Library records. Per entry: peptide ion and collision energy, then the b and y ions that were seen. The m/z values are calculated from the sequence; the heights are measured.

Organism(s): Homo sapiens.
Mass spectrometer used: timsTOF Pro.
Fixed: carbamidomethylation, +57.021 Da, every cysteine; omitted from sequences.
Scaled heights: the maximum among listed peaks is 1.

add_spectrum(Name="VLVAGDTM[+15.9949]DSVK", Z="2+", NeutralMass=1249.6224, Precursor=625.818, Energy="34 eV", msms=[(213.160, 0.696, "b2+"), (312.228, 0.533, "b3+"), (448.240, 0.808, "y4+"), (595.276, 0.496, "y5+"), (696.323, 1.000, "y6+"), (868.372, 0.570, "y8+"), (939.409, 0.237, "y9+"), (1038.477, 0.252, "y10+"), (1151.561, 0.437, "y11+")])

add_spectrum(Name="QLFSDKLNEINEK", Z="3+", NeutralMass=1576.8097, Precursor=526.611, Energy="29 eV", msms=[(276.155, 0.474, "y2+"), (360.190, 0.448, "b6++"), (389.218, 0.490, "b3+"), (390.198, 0.693, "y3+"), (494.277, 0.573, "y8++"), (503.282, 0.396, "y4+"), (551.791, 0.662, "y9++"), (591.277, 0.500, "b5+"), (595.307, 1.000, "y10++"), (632.325, 0.354, "y5+"), (668.841, 0.630, "y11++"), (716.359, 0.422, "b12++"), (725.383, 0.963, "y12++"), (746.368, 0.896, "y6+"), (859.452, 0.224, "y7+"), (987.547, 0.229, "y8+"), (1102.574, 0.479, "y9+"), (1189.606, 0.167, "y10+")])

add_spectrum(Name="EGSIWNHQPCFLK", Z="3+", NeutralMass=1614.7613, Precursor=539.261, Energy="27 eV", msms=[(407.265, 0.973, "y3+"), (465.237, 0.772, "y7++"), (522.258, 1.000, "y8++"), (567.296, 0.711, "y4+"), (615.298, 0.805, "y9++"), (664.349, 0.523, "y5+"), (671.840, 0.497, "y10++"), (743.867, 0.645, "y12++"), (792.407, 0.362, "y6+"), (929.466, 0.369, "y7+"), (952.427, 0.490, "b8+"), (1043.509, 0.329, "y8+")])

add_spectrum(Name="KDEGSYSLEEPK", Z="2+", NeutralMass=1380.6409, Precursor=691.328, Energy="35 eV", msms=[(244.166, 0.802, "y2+"), (373.172, 0.703, "b3+"), (502.251, 0.595, "y4+"), (615.335, 0.471, "y5+"), (680.289, 0.512, "b6+"), (702.367, 0.735, "y6+"), (880.405, 0.628, "b8+"), (1009.447, 0.760, "b9+"), (1009.484, 0.388, "y9+"), (1138.490, 1.000, "b10+"), (1138.526, 0.388, "y10+"), (1253.553, 0.198, "y11+")])

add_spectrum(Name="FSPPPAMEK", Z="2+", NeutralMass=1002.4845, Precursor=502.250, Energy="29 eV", msms=[(407.196, 0.647, "y3+"), (478.233, 0.640, "y4+"), (575.286, 0.941, "y5+"), (672.339, 1.000, "y6+"), (769.391, 0.912, "y7+"), (856.423, 0.441, "y8+")])

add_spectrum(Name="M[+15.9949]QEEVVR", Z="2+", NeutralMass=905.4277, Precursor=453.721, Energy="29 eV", msms=[(274.187, 0.821, "y2+"), (373.256, 0.474, "y3+"), (405.144, 0.347, "b3+"), (502.298, 0.437, "y4+"), (534.186, 0.174, "b4+"), (631.341, 1.000, "y5+"), (759.400, 0.710, "y6+")])

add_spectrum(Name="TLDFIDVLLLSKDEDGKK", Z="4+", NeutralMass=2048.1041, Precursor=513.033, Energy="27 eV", msms=[(330.166, 0.922, "b3+"), (447.256, 0.659, "y4+"), (510.272, 0.635, "y9++"), (566.814, 0.688, "y10++"), (590.318, 0.455, "b5+"), (623.356, 0.419, "y11++"), (705.345, 0.401, "b6+"), (730.404, 0.581, "y13++"), (786.946, 1.000, "y14++"), (804.414, 0.473, "b7+"), (906.453, 0.581, "y8+"), (1019.537, 0.497, "y9+")])

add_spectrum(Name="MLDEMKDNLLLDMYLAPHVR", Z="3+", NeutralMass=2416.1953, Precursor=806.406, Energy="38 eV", msms=[(411.246, 0.482, "y3+"), (489.201, 0.241, "b4+"), (489.207, 0.524, "b8++"), (508.299, 1.000, "y4+"), (545.749, 0.506, "b9++"), (579.336, 0.825, "y5+"), (602.291, 0.892, "b10++"), (664.363, 0.729, "y11++"), (692.420, 0.566, "y6+"), (716.347, 0.548, "b12++"), (855.484, 0.440, "y7+"), (863.364, 0.349, "b7+"), (955.459, 0.518, "b16++"), (977.407, 0.506, "b8+"), (986.524, 0.560, "y8+"), (1072.515, 0.277, "b18++"), (1087.043, 0.446, "y18++"), (1090.491, 0.307, "b9+"), (1101.551, 0.765, "y9+"), (1214.635, 0.229, "y10+"), (1431.686, 0.440, "b12+")])